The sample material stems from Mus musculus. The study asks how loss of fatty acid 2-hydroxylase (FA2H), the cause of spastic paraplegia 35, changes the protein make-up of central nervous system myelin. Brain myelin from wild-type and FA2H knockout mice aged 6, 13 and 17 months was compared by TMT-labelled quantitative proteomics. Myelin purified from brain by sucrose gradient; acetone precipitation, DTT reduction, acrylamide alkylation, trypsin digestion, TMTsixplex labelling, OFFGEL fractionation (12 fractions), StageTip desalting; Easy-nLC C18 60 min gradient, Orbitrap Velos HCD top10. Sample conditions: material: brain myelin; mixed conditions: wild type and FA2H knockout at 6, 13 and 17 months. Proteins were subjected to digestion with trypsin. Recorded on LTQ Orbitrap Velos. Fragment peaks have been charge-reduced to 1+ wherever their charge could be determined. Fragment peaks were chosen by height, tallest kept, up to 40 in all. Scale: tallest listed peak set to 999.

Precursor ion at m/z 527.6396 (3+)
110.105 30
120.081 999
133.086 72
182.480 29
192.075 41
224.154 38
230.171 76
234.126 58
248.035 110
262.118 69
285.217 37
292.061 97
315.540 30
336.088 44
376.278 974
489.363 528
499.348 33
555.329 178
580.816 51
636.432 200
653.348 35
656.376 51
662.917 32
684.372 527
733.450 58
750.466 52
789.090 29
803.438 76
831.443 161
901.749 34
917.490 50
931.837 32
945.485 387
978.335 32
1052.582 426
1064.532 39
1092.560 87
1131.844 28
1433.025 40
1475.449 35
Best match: RLGLDEFNFIK(tmt) (99%)
Chemical formula: C71[13C]4H118N17[15N]O19 | Theoretical neutral mass: 1579.8925 Da | Explained intensity: 74% | Cleavages seen: 6 of 10 | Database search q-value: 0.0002 | Observed mass: 1579.897 Da
Matched peaks: imm F at 120.08, cleaved tag at 230.17, internal-FN-CO at 234.13, internal-FN at 262.12, y1 at 376.28, y2 at 489.36, b5 at 555.33, y3 at 636.43, a6 at 656.38, b6 at 684.37, y4-NH3 at 733.45, b7 at 831.44, a8 at 917.49, b8 at 945.49, b9 at 1092.56